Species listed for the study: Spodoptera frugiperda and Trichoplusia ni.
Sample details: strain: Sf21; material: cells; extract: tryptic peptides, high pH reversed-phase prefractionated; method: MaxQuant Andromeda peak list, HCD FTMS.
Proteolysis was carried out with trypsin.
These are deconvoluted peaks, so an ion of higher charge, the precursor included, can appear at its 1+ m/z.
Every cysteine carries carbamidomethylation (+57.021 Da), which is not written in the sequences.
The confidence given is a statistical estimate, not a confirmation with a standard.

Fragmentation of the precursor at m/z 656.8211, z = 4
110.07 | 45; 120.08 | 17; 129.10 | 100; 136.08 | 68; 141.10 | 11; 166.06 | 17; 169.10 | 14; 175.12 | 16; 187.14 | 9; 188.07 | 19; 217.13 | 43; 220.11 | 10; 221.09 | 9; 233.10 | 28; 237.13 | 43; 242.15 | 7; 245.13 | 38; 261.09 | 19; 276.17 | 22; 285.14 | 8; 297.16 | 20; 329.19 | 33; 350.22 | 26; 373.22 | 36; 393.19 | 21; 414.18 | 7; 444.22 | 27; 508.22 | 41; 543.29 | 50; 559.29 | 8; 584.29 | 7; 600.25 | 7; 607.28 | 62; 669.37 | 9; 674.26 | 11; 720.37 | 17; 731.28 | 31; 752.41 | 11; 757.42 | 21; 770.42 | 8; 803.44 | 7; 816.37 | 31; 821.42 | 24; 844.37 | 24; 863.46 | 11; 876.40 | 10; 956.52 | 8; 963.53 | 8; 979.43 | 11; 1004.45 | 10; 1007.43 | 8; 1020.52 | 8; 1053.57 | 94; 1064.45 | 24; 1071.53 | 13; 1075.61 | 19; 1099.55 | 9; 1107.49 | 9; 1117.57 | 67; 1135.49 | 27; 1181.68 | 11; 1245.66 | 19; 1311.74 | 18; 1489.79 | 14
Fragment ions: 175.12 is y1 +R | 393.19 is y3 +M[+15.9949]A | 508.22 is y4 +D | 607.28 is y5 +V | 720.37 is y6 +L | 821.42 is y7 +T | 1020.52 is y9 +AQ | 1117.57 is y10 +P | 559.29 is y10++ | 1245.66 is y11 +K | 1489.79 is y13 +PF | 261.09 is b2 +ME | 674.26 is b5 +EFH | 731.28 is b6 +G | 844.37 is b7 +L | 1007.43 is b8 +Y | 1064.45 is b9 +G | 1135.49 is b10 +A | 329.19 is y3-CH4SO | 444.22 is y4-CH4SO | 543.29 is y5-CH4SO | 757.42 is y7-CH4SO | 956.52 is y9-CH4SO | 1053.57 is y10-CH4SO | 1099.55 is y10-H2O | 233.10 is a2 | 816.37 is a7 | 979.43 is a8 | 1107.49 is a10 | 141.10 is int AP-CO | 169.10 is int AP | 217.13 is int PF-CO | 221.09 is int YG | 245.13 is int PF | 276.17 is int FK | 285.14 is int FH | 297.16 is int PAQ | 373.22 is int PFK | 414.18 is int EFH | 669.37 is int PFKPAQ | 110.07 is Imm-H | 120.08 is Imm-F | 136.08 is Imm-Y
Best match: MEEFHGLYGAPFKPAQTLVDM[+15.9949]AR
P(correct): 99%
Theoretical neutral mass: 2623.2563 Da; Mass error: -0.4 ppm; Matched intensity: 75%; Precursor neutral mass: 2623.255 Da; Order not shown by the fragments: M1-E2, E3-H5, P11-F12, A15-Q16, M21-A22